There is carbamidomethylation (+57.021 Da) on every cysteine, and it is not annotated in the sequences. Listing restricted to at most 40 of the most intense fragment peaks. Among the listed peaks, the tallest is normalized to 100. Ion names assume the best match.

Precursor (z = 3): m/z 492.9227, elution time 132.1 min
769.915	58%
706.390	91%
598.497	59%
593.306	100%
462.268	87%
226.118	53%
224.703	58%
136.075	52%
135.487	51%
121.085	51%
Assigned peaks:
- 226.118: int. PQ
- 462.268: y4
- 593.306: y5
- 706.390: y6
Potential peptides: {"MDSLPQVLMSVTR": "highly likely"}
Elemental formula: C62H109N17O20S2
Monoisotopic mass: 1475.7476 Da
Error: -0.9 ppm
Backbone bonds with an ion: 3 of 12
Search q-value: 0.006
From protein: Uncharacterized protein (CHLRE_09g392579v5, A8J070)
Location: 227-239
Measured neutral mass: 1475.746 Da

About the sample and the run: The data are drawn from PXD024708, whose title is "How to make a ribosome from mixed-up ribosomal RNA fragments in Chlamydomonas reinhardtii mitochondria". Sample origin: Chlamydomonas reinhardtii. Enzyme: trypsin. Which instrument? Q Exactive.